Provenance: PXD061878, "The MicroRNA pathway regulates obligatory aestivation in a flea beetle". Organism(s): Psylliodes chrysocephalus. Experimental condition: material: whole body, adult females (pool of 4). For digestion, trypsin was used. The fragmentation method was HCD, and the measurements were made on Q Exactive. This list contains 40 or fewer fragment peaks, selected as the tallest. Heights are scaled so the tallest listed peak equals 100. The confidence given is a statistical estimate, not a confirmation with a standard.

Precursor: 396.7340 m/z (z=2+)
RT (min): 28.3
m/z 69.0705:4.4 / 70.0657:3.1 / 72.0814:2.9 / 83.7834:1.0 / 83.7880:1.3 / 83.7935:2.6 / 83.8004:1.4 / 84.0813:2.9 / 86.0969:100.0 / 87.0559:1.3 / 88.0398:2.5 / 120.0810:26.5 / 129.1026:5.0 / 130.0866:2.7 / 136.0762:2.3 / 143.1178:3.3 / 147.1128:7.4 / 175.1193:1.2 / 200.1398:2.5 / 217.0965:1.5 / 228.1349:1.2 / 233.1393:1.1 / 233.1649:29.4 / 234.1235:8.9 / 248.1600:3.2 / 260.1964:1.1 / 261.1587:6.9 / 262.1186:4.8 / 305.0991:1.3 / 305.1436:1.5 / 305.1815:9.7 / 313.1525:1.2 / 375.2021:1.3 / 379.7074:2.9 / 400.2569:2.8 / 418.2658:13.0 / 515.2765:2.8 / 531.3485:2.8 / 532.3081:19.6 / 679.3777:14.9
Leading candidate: IFNLGTK (almost certain, 99%)
Mods: none; Chemical formula: C37H61N9O10; Backbone bonds with an ion: 6 of 6; Source protein: Larval cuticle protein LCP-30 (PSYICH_LOCUS6079, A0A9P0CK20); Location: 162-168; Species: Psylliodes chrysocephalus
Ions assigned: 84.0813 K-NH3 immonium | 86.0969 L/I immonium | 87.0559 N immonium | 120.0810 F immonium | 129.1026 y1-H2O | 130.0866 y1-NH3 | 147.1128 y1 | 200.1398 internal NL-CO | 228.1349 internal NL | 233.1649 a2 | 234.1235 internal FN-CO | 248.1600 y2 | 261.1587 b2 | 262.1186 internal FN | 305.1815 y3 | 375.2021 b3 | 400.2569 y4-H2O | 418.2658 y4 | 515.2765 y5-NH3 | 532.3081 y5 | 679.3777 y6